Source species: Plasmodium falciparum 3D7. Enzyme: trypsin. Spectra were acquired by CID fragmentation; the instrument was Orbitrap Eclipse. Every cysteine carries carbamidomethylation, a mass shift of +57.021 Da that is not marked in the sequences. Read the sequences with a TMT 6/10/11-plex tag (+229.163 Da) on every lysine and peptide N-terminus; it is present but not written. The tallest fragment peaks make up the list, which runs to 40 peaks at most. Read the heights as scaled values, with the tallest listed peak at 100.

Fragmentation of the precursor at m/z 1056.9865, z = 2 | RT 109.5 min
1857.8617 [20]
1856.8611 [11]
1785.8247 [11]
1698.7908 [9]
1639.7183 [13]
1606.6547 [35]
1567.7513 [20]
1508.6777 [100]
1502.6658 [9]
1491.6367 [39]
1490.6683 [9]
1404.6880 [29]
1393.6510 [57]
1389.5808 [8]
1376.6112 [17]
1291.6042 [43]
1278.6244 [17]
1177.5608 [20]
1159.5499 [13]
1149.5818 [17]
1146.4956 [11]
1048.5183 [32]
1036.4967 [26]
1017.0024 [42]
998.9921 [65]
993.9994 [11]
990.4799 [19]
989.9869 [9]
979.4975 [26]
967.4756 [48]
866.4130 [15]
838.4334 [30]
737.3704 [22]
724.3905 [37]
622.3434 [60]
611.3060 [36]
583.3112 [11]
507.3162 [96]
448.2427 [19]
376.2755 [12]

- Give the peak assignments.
  - y1+ +K, 376.2755
- y2+ +M, 507.3162
- y3+ +D, 622.3434
- y4+ +D, 737.3704
- y5+ +E, 866.4130
- y6+ +L, 979.4975
- y7+ +S(+79.97), 1146.4956
- y9+ +NE, 1389.5808
- y10+ +L, 1502.6658
- b2+ +SM, 448.2427
- b3+ +Y, 611.3060
- b4+ +L, 724.3905
- b5+ +N, 838.4334
- b6+ +E, 967.4756
- b9+ +S(+79.97)LE, 1376.6112
- b10+ +D, 1491.6367
- b11+ +D, 1606.6547
- y7-H3PO4+, 1048.5183
- y8-H3PO4+, 1177.5608
- y9-H3PO4+, 1291.6042
- y10-H3PO4+, 1404.6880
- y11-H3PO4+, 1567.7513
- y12-H3PO4+, 1698.7908
- b7-H3PO4+, 1036.4967
- b8-H3PO4+, 1149.5818
- b9-H3PO4+, 1278.6244
- b10-H3PO4+, 1393.6510
- b11-H3PO4+, 1508.6777
- b12-H3PO4+, 1639.7183
- a3+, 583.3112

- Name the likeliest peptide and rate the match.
    SMYLNES(+79.97)LEDDMK	high, 99%

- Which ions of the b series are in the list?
  b2, b3, b4, b5, b6, b9, b10 and b11.

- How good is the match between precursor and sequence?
  The error is +1.1 ppm, given a calculated m/z of 1056.9854.